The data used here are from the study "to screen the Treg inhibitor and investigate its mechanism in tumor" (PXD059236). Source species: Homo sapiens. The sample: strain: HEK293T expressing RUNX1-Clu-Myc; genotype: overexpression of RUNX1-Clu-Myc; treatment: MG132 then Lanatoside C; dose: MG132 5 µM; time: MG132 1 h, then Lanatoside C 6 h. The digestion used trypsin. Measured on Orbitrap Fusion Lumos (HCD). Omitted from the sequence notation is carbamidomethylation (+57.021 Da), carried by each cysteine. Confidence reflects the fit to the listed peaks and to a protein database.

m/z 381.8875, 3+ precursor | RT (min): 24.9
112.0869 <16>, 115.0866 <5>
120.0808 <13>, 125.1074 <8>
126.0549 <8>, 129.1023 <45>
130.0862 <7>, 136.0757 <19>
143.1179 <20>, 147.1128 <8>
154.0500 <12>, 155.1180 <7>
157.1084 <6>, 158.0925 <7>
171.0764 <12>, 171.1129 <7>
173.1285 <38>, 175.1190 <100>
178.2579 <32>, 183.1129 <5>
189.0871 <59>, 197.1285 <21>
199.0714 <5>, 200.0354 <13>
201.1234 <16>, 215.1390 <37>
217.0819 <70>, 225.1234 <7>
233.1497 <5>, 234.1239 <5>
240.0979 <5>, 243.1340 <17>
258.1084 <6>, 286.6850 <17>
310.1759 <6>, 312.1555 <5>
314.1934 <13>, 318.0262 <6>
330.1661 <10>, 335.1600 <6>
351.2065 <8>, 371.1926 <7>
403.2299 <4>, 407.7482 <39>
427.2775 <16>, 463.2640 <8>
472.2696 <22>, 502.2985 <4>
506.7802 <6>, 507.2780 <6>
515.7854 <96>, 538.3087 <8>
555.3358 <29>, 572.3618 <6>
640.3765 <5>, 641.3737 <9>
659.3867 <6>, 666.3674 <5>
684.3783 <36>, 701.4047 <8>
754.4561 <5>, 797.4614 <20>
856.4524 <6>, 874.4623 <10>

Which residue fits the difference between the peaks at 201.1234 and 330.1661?
The peaks are 129.0427 apart, matching glutamate (E) with residue mass 129.0426.

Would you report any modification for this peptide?
Modifications to report: none.

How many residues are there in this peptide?
Its length is 9 residues.

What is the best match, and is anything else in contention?
1. LSELEQLRR | 0.99

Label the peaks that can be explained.
175.1190 y1, 572.3618 y4, 286.6850 y4++, 701.4047 y5, 351.2065 y5++, 407.7482 y6++, 472.2696 y7++, 515.7854 y8++, 201.1234 b2, 330.1661 b3, 157.1084 y1-H2O, 158.0925 y1-NH3, 314.1934 y2-NH3, 427.2775 y3-NH3, 555.3358 y4-NH3, 684.3783 y5-NH3, 797.4614 y6-NH3, 463.2640 y7-H2O++, 506.7802 y8-H2O++, 183.1129 b2-H2O, 312.1555 b3-H2O, 173.1285 a2, 189.0871 internal-SE-CO, 199.0714 internal-SE-H2O, 215.1390 internal-EL-CO, 217.0819 internal-SE, 225.1234 internal-EL-H2O, 240.0979 internal-EQ-H2O, 243.1340 internal-EL, 258.1084 internal-EQ, 371.1926 internal-LEQ, 112.0869 R-NH3 immonium, 507.2780 y8-H2O++ isotope

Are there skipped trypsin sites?
Count: 1. Location: after R8.